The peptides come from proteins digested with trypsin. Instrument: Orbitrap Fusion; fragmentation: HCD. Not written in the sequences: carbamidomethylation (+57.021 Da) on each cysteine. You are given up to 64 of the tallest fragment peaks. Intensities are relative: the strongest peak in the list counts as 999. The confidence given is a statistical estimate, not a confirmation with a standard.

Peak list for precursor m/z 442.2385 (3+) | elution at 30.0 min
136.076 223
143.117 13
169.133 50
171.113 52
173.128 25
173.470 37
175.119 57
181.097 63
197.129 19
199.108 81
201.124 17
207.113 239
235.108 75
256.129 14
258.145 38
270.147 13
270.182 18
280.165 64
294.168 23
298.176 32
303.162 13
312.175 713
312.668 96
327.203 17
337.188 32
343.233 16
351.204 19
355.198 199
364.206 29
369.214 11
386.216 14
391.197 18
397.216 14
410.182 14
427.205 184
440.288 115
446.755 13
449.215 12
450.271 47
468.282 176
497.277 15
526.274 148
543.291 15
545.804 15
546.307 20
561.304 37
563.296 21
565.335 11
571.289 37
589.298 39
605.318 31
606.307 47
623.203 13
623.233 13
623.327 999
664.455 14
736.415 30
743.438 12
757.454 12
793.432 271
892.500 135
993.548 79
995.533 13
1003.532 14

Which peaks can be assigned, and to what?
y1+ (175.119); y2+ (312.175); y3+ (427.205); y4+ (526.274); y5+ (623.327); y6+ (736.415); y7+ (793.432); y7++ (397.216); y8+ (892.500); y8++ (446.755); y9+ (993.548); y9++ (497.277); y10++ (545.804); y10+++ (364.206); b2+ (235.108); b6+ (589.298); y2-H2O+ (294.168); y3-NH3+ (410.182); y5-H2O+ (605.318); y5-H2O++ (303.162); b6-H2O+ (571.289); a2+ (207.113); a6+ (561.304); GI-CO internal (143.117); PV-CO internal (169.133); GI internal (171.113); TV-CO internal (173.128); PT-H2O internal (181.097); PV internal (197.129); PT internal (199.108); TV internal (201.124); TVG internal (258.145); APT internal (270.147); VGI internal (270.182); PTV-H2O internal (280.165); PTV internal (298.176); PTVG internal (355.198); APTV internal (369.214); PVDH internal (449.215); PTVGI internal (468.282); PTVGIP internal (565.335); immonium Y (136.076); y10++ M+1 (546.307)

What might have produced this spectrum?
1. YAPTVGIPVDHR (0.99)